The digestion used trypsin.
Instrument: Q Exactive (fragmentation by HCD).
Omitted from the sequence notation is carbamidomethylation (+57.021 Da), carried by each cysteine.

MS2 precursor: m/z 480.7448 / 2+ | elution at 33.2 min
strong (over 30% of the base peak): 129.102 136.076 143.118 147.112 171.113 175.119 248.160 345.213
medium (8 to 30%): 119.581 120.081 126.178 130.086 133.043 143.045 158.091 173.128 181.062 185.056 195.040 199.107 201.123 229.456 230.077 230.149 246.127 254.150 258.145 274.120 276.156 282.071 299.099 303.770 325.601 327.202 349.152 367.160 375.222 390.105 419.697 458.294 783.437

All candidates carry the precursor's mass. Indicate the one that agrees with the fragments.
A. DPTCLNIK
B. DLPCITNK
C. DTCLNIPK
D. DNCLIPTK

Choice D, DNCLIPTK.

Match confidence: almost certain, 99%
Identified fragments: 147.112 y1, 248.160 y2, 345.213 y3, 458.294 y4, 230.077 b2, 390.105 b3, 129.102 y1-18, 130.086 y1-17, 230.149 y2-18, 327.202 y3-18, 133.043 imm C(cam)